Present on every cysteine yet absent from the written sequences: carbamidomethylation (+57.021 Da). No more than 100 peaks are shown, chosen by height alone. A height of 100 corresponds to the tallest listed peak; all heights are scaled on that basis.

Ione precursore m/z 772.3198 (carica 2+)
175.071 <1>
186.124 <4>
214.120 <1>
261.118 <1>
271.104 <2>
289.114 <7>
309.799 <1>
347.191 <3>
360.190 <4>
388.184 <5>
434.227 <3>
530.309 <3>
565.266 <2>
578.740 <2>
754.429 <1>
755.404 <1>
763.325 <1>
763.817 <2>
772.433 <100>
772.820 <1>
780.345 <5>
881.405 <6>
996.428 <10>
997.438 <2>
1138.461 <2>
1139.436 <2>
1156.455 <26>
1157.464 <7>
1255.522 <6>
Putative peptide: SSNVCDTSQMSAEK (confident)
Mods: only the fixed ones | Calculated monoisotopic mass: 1542.6290 Da | Error: -2.6 ppm | Intensity explained: 49% | Stretches of unproven order: S8-Q9, A12-K14
Fragment annotation: y(10) 1156.455, y(9) 996.428, y(10) isotope 1157.464, b(3) 289.114, y(11) 1255.522, y(8) 881.405, y(7) 780.345, b(4) 388.184, NV-CO internal 186.124, a(4) 360.190, y(4) 434.227, y(3) 347.191, y(9) isotope 997.438, y(10)++ 578.740, y(10)-NH3 1139.436, y(5) 565.266, b(3)-H2O 271.104, y(10)-H2O 1138.461, parent-NH3++ 763.817, parent-H2O++ 763.325, b(2) 175.071, NV internal 214.120, a(3) 261.118

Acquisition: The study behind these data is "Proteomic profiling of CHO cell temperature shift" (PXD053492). Taxon: Cricetulus griseus. Digest: trypsin. MS instrument: Orbitrap Eclipse | fragmentation: HCD.